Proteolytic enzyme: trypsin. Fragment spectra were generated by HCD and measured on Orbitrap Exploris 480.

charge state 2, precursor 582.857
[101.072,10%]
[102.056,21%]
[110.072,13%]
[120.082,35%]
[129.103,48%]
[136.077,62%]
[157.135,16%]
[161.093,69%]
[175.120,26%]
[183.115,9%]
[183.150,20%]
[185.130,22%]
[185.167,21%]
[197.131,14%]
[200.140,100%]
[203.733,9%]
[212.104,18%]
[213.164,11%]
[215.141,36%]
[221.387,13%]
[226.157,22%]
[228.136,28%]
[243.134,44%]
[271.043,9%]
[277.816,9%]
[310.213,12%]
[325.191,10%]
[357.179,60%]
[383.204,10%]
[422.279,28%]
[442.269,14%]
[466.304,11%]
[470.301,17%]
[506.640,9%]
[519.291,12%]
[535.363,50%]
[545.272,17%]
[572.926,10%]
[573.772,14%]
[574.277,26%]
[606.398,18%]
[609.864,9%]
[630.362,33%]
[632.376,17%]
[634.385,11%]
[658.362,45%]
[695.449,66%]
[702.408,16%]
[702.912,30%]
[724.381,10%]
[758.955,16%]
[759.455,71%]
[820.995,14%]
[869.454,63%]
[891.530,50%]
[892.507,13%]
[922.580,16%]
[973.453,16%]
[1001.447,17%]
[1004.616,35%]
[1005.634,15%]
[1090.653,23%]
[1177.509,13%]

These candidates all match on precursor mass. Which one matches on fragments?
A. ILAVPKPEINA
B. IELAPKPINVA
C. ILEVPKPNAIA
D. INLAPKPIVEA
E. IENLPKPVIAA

E (IENLPKPVIAA).

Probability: 0.99
Annotation:
161.09,y2
695.45,y7
357.18,b3
535.36,PKPVI internal
891.53,b8
243.13,b2
215.14,a2
1004.62,b9
422.28,PKPV internal
102.06,immonium E
606.40,PKPVIA internal
470.30,y5
922.58,y9
310.21,PVI internal
325.19,NLP internal